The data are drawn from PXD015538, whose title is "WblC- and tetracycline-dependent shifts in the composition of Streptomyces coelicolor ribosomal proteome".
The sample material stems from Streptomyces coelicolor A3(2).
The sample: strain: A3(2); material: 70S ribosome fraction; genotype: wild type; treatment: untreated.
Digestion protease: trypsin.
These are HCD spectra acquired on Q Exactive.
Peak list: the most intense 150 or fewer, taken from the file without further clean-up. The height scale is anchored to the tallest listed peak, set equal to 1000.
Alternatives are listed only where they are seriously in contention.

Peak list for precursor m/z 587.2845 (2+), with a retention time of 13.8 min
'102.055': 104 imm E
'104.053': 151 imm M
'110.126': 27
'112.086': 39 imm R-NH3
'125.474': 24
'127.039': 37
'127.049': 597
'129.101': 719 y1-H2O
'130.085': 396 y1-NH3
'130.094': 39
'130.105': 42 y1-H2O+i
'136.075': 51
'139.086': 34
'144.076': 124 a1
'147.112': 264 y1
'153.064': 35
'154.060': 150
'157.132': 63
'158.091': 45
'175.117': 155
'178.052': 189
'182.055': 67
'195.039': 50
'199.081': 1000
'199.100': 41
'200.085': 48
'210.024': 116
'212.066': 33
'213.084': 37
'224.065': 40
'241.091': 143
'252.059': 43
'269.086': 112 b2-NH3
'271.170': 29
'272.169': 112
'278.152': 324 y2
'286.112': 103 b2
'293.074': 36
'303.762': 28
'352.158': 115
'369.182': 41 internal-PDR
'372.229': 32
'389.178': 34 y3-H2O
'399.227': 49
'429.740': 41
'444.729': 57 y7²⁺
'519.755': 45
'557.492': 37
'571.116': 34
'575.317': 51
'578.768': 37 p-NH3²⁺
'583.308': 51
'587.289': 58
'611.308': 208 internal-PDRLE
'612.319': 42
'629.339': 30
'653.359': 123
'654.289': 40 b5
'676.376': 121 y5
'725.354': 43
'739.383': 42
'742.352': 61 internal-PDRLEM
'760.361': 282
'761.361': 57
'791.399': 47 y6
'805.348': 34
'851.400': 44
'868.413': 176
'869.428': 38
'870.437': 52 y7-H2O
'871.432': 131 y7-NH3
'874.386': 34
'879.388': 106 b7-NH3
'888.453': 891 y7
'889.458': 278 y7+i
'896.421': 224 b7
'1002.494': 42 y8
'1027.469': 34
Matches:
- (cam)-NNPDRLEMK: high
PTMs: carbamidomethylation on the N-terminus | Calculated monoisotopic mass: 1172.5608 Da | Matched intensity: 50% | Backbone bonds with an ion: 7 of 8 | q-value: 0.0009 | Protein match: Large ribosomal subunit protein bL33B (rpmG2, P66233) | Location: 30-38 | Organism: Streptomyces coelicolor